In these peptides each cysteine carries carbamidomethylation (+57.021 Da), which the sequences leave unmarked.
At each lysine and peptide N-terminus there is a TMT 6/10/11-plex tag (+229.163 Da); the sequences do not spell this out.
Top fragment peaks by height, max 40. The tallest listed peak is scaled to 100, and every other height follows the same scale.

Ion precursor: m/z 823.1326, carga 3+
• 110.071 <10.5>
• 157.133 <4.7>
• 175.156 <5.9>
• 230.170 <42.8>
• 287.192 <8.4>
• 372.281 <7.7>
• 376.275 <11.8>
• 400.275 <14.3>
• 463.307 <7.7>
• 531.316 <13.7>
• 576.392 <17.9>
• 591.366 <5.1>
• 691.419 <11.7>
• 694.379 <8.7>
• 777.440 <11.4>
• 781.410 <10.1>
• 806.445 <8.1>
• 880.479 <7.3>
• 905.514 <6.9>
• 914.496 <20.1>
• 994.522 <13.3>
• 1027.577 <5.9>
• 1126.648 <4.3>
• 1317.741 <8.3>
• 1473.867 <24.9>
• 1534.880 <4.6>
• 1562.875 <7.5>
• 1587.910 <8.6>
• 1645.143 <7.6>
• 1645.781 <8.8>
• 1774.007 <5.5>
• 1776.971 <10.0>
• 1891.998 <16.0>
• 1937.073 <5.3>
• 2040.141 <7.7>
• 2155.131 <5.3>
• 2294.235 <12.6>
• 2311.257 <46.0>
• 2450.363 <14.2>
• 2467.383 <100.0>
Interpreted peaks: 376.28: y1+ +K | 463.31: y2+ +S | 576.39: y3+ +L | 691.42: y4+ +D | 806.45: y5+ +D | 905.51: y6+ +V | 1473.87: y9+ +PNK | 1587.91: y10+ +N | 1774.01: y12+ +SV | 1937.07: y13+ +Y | 287.19: b1+ +G | 400.28: b2+ +L | 531.32: b3+ +M | 694.38: b4+ +Y | 781.41: b5+ +S | 880.48: b6+ +V | 994.52: b7+ +N | 1562.88: b10+ +PNK | 1776.97: b12+ +VD | 1892.00: b13+ +D | 372.28: a2+ | 1534.88: a10+ | 2467.38: precursor+ | 230.17: whole tag
Proposed sequence: GLMYSVNPNKVDDLSK
Match confidence: 0.99
Error: -0.0 ppm | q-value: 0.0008 | Protein: Gastrokine-1 (GKN1, Q9NS71) | Protein positions: 118-133

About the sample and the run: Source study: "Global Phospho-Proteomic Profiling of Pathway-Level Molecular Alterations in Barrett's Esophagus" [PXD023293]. Sample from Homo sapiens. Sample conditions: material: esophageal biopsy; multiplexed: Barrett's esophagus, paired adjacent normal and non-Barrett's control biopsies. Peptides were generated by digestion with trypsin. For these measurements the instrument was Q Exactive HF-X. Note that fragments of known charge are reported as if singly charged.